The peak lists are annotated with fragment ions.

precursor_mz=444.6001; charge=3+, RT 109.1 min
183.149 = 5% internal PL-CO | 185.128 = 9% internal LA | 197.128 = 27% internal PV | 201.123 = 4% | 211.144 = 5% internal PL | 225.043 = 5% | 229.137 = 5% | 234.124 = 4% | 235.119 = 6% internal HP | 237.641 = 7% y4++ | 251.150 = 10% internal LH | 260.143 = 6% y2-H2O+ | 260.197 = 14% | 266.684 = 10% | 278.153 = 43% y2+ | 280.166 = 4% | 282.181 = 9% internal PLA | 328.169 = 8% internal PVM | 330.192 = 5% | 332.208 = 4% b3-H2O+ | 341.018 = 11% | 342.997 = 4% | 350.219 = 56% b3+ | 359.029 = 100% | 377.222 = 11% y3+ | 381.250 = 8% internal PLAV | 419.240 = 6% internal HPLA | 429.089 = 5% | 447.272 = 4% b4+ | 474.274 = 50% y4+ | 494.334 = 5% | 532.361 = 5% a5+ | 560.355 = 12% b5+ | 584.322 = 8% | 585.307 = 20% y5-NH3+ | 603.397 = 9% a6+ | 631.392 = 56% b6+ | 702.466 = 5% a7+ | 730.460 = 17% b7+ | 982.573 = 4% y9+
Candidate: VLHPLAVQPVMK 99%
Mods: none
Formula: C62H106N16O14S
Error: -0.8 ppm
Intensity explained: 69%
Bonds covered: 8 of 11
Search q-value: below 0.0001
Protein: Aspartokinase/homoserine dehydrogenase (CT2030, Q8KAX1)
Position in protein: 261-272
Protein's organism: Chlorobaculum tepidum
Neutral mass: 1330.778 Da

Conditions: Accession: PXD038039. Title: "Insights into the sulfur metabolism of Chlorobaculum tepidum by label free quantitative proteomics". Derived from Chlorobaculum tepidum TLS. Sample conditions: material: whole cell lysate; time: 40 hours post incubation. Enzymatic digestion was performed using trypsin. The technique used to fragment the peptides was HCD.